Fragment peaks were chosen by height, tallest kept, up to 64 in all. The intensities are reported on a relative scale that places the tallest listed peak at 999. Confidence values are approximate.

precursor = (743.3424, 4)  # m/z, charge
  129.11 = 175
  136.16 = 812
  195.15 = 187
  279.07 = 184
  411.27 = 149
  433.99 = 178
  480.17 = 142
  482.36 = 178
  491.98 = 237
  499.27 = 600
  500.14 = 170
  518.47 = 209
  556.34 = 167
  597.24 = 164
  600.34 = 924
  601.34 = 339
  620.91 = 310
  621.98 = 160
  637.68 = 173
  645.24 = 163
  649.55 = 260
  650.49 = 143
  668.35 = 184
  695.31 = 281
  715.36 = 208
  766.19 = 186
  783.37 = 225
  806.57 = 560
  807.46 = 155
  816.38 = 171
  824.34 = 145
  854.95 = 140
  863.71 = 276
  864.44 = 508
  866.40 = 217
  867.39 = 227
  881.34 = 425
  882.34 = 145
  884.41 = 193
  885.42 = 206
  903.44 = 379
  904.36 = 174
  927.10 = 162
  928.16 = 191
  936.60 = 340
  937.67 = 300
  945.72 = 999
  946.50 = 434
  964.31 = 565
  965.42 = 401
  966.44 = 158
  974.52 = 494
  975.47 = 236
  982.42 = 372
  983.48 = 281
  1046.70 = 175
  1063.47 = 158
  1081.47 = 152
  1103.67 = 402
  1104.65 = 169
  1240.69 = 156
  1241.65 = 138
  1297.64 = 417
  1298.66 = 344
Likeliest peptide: KVNS[Phospho]GEADTVYDSNIGHEASTDTPNLR - 99%
Calculated monoisotopic mass: 2969.3040 Da
Intensity explained: 59%
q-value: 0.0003
Order not shown by the fragments: K1-E6, Y11-D12, S13-I15, H17-E18, P24-R27
Annotation: 136.16 [immonium Y]; 411.27 [b4-H3PO4]; 499.27 [y4]; 500.14 [y4 iso1]; 597.24 [b6-H3PO4]; 600.34 [y5]; 601.34 [y5 iso1]; 620.91 [y11 2+]; 649.55 [y12 2+]; 668.35 [b7-H3PO4]; 695.31 [b6]; 715.36 [y6]; 766.19 [b7]; 783.37 [b8-H3PO4]; 806.57 [y15 2+]; 816.38 [y7]; 854.95 [y16-H2O 2+]; 881.34 [b8]; 882.34 [b8 iso1]; 884.41 [b9-H3PO4]; 885.42 [y8-H2O or b17-H3PO4 2+]; 903.44 [y8]; 904.36 [y8 iso1]; 945.72 [y17 2+]; 974.52 [y9]; 975.47 [y9 iso1]; 982.42 [b9]; 1063.47 [b10-H2O]; 1081.47 [b10]; 1240.69 [y11]; 1241.65 [y11 iso1]; 1297.64 [y12]; 1298.66 [y12 iso1]

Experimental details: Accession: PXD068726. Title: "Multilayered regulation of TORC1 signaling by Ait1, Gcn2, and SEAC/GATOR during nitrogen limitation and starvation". Source organism: Saccharomyces cerevisiae. The proteins had been digested by trypsin. Instrument of acquisition: Orbitrap Fusion Lumos. The fragment scans are low resolution (about ±0.5 m/z).